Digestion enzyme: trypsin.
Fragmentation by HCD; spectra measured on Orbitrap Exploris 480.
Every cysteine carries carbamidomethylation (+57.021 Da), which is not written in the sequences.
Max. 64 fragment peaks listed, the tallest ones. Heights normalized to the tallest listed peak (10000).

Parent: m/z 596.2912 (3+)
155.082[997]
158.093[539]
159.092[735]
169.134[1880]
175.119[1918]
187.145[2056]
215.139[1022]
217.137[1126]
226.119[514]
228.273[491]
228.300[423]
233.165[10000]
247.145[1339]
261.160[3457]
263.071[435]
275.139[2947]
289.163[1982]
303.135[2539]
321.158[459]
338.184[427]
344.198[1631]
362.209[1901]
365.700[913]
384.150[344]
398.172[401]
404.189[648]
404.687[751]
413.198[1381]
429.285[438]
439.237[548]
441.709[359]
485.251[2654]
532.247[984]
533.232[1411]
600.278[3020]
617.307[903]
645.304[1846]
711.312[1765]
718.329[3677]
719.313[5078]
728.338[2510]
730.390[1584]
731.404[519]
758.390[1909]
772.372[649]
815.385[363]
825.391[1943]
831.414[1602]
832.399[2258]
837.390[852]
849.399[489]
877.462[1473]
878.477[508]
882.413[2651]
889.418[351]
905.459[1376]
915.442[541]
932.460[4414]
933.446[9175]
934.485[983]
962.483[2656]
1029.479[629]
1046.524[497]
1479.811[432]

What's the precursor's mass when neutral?
1785.852 Da, obtained as 3 × (m/z − 1.00728).

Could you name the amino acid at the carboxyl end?
R, that is, arginine.

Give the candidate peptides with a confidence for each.
LMDRELFGPQDFYR
Estimated probability: 0.99

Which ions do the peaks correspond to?
y1-NH3 158.09, y1 175.12, a2 217.14, y2-NH3 321.16, y2 338.18, y6-H2O^2 404.19, y6-NH3^2 404.69, y6^2 413.20, y7^2 441.71, y3 485.25, y4 600.28, a5 617.31, b5 645.30, y5-NH3 711.31, y5 728.34, a6 730.39, b6 758.39, y6 825.39, y13^2 837.39, a7 877.46, y7 882.41, b7 905.46, a8 934.49, b8 962.48, y8 1029.48

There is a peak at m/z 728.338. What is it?
What appears at m/z 728.338 is y5, namely the last 5 residues (QDFYR), charge 1+.